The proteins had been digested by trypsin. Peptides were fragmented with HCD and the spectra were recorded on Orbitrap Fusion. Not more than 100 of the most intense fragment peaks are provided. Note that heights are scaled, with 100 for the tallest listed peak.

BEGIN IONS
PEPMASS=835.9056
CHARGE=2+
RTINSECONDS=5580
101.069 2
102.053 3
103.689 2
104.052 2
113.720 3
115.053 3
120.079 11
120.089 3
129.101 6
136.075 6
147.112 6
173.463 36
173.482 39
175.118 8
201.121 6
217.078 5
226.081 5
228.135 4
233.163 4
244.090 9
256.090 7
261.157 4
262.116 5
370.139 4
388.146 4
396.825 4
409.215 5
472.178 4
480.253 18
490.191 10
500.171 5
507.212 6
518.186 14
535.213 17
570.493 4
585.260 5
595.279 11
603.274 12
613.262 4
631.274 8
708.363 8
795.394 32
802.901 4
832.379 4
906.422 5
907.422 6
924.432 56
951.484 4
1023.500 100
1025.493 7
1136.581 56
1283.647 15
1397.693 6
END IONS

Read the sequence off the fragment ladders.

Precursor neutral mass is 1669.797 Da (m/z 835.9056, charge state 2+).

Here is the y series, read from the C-terminus and starting from water plus a proton (19.018):
y1 175.118: +156.100 = R
y3 409.215: +234.097 = a gap (could be A + Y, or F + S, or H + P, in either order)
y4 480.253: +71.038 = A
y5 595.279: +115.026 = D
y6 708.363: +113.084 = L/I
y7 795.394: +87.031 = S
y8 924.432: +129.038 = E
y9 1023.500: +99.068 = V
y10 1136.581: +113.081 = L/I
y11 1283.647: +147.066 = F
y12 1397.693: +114.046 = N
Beyond the last y ion, up to the whole peptide (MH+): 273.11 = a gap (could be C(+57.02) + L/I, or S + W, in either order)

Starting from a proton (1.007), the b series reads from the N-terminus:
b 388.146: +387.139 = a gap of unknown composition
b 535.213: +147.067 = F

So far the sequence reads [273.11 Da]NFLVESLDA[234.097 Da]R, with masses in place of the unread parts. Each L may be isoleucine.

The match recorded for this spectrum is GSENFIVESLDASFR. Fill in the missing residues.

273.11 Da is GSE, whose residues add up to 273.096.
234.097 Da is SF, whose residues add up to 234.100.
The whole peptide comes to 1669.795 Da, against 1669.797 measured.

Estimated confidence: 0.99
Matched peaks:
imm E 102.053
imm F 120.079
y1 175.118
int SL 201.121
int SE 217.078
int EN-H2O 226.081
int FI-CO 233.163
int EN 244.090
b3-H2O 256.090
int FI 261.157
int NF 262.116
b4-H2O 370.139
b4 388.146
y3 409.215
y4 480.253
a5 507.212
b5-NH3 518.186
b5 535.213
y5 595.279
b6-NH3 631.274
y6 708.363
y7 795.394
y8-H2O 906.422
y8-NH3 907.422
y8 924.432
y9 1023.500
y10 1136.581
y11 1283.647
y12 1397.693